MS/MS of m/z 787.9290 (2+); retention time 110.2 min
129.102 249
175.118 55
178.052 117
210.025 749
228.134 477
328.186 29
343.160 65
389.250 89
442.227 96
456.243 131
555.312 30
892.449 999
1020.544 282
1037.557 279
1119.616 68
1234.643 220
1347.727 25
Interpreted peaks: 175.118 [y_1+ +R], 389.250 [y_3+ +IT], 892.449 [y_7+], 1020.544 [y_8+ +K], 1119.616 [y_9+ +V], 1234.643 [y_10+ +D], 1347.727 [y_11+ +I], 228.134 [b_3+ +GAV], 456.243 [b_5+ +ID], 555.312 [b_6+ +V], 328.186 [internal VID]
Assignment: GAVIDVKPQYDITR (prob. 0.99)
Modified residues: none | Elemental formula: C70H115N19O22 | Mass error: -1.9 ppm | Cleavages seen: 7 of 13 | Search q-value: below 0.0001 | Organism: Pseudomonas putida

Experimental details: organism=Pseudomonas putida KT2440. The sample: strain: PaW85 (KT2440 isogenic); material: whole cells; genotype: truA deletion; medium: M9 glucose + casamino acids; time: mid-log phase. Proteolysis: trypsin. Instrument used: LTQ Orbitrap XL.